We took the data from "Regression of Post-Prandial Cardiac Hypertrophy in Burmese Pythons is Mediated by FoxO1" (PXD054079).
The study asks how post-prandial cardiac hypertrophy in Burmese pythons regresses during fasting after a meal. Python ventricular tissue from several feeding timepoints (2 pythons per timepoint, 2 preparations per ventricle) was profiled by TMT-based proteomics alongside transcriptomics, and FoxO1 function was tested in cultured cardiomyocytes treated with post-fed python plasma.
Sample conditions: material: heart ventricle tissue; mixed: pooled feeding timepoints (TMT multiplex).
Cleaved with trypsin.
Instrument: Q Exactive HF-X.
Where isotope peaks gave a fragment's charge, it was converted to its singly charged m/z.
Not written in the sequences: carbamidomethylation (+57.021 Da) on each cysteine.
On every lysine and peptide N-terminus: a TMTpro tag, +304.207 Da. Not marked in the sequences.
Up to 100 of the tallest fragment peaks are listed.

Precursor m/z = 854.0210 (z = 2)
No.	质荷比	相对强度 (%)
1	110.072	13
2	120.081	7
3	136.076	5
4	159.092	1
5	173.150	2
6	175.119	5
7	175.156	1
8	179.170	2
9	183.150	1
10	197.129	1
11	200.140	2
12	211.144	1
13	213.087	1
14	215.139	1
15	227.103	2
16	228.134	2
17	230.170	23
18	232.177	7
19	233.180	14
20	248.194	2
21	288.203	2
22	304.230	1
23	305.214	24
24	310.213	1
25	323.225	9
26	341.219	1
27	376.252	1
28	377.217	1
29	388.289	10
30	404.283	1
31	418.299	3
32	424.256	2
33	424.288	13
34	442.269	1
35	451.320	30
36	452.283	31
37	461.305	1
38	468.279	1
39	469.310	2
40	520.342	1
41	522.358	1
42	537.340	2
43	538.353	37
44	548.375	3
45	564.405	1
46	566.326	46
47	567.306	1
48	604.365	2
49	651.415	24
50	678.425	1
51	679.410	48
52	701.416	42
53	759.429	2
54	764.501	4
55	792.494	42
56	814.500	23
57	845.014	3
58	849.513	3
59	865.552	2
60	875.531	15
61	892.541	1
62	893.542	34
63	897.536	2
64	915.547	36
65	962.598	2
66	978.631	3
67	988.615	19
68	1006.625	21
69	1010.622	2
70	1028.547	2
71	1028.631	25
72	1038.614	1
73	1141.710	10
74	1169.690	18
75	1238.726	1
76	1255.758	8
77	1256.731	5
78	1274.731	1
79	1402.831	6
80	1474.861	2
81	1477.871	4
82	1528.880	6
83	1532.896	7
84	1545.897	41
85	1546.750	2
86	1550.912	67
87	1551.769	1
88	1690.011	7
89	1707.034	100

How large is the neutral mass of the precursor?
1706.027 Da; that is (m/z − 1.00728) times 2.

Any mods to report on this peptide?
No modifications to list.

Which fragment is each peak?
451.320  y1 +K
538.353  y2 +S
701.416  y3 +Y
814.500  y4 +L
915.547  y5 +T
1028.631  y6 +L
1141.710  y7 +I
1255.758  y8 +N
452.283  b1 +F
566.326  b2 +N
679.410  b3 +I
792.494  b4 +L
893.542  b5 +T
1006.625  b6 +L
1169.690  b7 +Y
1256.731  b8 +S
520.342  y2-H2O
897.536  y5-H2O
1010.622  y6-H2O
875.531  b5-H2O
988.615  b6-H2O
424.288  a1
651.415  a3
764.501  a4
865.552  a5
978.631  a6
845.014  p-H2O++
1707.034  p
197.129  internal-LT-H2O
200.140  internal-NI-CO
215.139  internal-LT
228.134  internal-NI
341.219  internal-NIL
442.269  internal-NILT
120.081  F immonium
136.076  Y immonium
305.214  tag ion

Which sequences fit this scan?
  FNILTLYSK: 0.99